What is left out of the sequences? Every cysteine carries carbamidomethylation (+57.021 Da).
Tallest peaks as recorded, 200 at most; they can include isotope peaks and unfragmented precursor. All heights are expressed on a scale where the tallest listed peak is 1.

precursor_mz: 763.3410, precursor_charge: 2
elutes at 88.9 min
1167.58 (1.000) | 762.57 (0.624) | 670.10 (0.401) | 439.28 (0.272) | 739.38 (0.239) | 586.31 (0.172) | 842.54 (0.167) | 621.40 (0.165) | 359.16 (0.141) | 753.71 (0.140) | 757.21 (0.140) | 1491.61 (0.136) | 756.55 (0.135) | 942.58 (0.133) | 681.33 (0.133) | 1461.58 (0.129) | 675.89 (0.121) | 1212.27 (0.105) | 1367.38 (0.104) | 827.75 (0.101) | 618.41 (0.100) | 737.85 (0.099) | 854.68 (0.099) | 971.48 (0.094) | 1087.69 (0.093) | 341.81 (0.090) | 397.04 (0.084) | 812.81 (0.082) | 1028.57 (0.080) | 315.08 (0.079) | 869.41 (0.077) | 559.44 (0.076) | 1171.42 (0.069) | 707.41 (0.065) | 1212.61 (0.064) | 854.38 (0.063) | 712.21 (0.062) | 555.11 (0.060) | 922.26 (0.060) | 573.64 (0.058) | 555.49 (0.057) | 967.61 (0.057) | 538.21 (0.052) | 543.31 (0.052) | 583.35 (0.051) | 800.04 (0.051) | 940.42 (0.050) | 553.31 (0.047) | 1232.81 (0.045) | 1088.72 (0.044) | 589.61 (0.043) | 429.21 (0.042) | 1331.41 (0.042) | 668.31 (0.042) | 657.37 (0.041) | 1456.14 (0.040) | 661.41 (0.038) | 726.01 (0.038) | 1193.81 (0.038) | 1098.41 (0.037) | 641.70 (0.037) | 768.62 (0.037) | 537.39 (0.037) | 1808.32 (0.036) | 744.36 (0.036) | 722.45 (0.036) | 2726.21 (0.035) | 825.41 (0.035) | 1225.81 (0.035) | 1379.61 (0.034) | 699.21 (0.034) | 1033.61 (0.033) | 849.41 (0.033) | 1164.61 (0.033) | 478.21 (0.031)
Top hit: DAGDPVENAAFYEK
P(correct): 0.99
Chemical formula: C67H96N16O25; Calculated monoisotopic mass: 1524.6733 Da; Error: -3.8 ppm; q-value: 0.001; Source protein: Imidazole glycerol phosphate synthase subunit HisF (hisF1, A0A975BFP6); Taxon: Desulfonema magnum; Observed mass: 1524.667 Da
Annotated peaks: b4 359.16, y3 439.28, b6-H2O 537.39, b6-NH3 538.21, y4 586.31, y11(2+) 641.70, y5 657.37, y12-H2O(2+) 661.41, y12(2+) 670.10, y7-NH3 825.41, y7 842.54, b9 869.41, b10 940.42, y8 971.48, b11 1087.69, b11+i 1088.72, y10 1167.58, b13 1379.61

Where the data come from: Species: Desulfonema magnum str. Montpellier. Proteins were proteolysed with trypsin. The instrument was Bruker Daltonics amaZon series. Fragment m/z values are accurate only to about 0.5.